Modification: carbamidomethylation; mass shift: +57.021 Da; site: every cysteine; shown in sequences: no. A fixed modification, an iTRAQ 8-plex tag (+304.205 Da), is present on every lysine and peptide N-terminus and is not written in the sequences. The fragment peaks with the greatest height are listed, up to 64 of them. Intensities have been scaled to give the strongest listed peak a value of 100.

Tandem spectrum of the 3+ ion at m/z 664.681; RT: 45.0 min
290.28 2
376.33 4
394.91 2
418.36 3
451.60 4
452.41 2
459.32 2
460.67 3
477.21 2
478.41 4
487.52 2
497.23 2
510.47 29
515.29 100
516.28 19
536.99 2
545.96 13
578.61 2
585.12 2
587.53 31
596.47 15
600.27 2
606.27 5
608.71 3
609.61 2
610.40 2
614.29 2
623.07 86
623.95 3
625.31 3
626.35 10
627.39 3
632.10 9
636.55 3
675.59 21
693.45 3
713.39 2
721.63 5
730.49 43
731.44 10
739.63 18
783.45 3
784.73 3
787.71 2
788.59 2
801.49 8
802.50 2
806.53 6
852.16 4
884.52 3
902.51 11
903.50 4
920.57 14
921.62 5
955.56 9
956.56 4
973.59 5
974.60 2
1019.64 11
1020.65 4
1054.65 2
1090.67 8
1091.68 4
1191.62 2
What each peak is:
ion	m/z
y2	290.28
y4	418.36
y5	515.29
y7	730.49
y8	801.49
y9	902.51
y10	973.59
b1	376.33
b3	606.27
b4	693.45
b5	806.53
b6	920.57
b7	1019.64
b7^2	510.47
b8	1090.67
b8^2	545.96
b9	1191.62
b9^2	596.47
b10^2	632.10
b11^2	675.59
b12^2	739.63
b15^2	852.16
y6-H2O	625.31
y6-NH3	626.35
y8-H2O	783.45
y9-H2O	884.52
y10-H2O	955.56
b2-H2O	459.32
b9-H2O^2	587.53
b10-H2O^2	623.07
y5 isotope	516.28
y6-NH3 isotope	627.39
y7 isotope	731.44
y8 isotope	802.50
b6 isotope	921.62
y10-H2O isotope	956.56
y10 isotope	974.60
b7 isotope	1020.65
b8 isotope	1091.68
Candidates, best first:
1. ATESLNVATASQPGADR: very high
PTMs: only the fixed ones; Formula: C75[13C]7H138N25[15N]O31; Backbone bonds with an ion: 13 of 16; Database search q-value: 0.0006; Neutral mass: 1991.021 Da; Order not shown by the fragments: T2-E3, G14-A15, D16-R17

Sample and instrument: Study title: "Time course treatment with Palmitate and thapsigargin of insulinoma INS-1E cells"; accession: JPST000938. The material is from Rattus rattus. Sample conditions: material: INS-1E insulinoma cells; strain: INS-1E. Peptides were generated by digestion with trypsin. The measurements used LTQ Orbitrap Velos as the mass spectrometer and CID for fragmentation. Fragment tolerance: 0.5 m/z.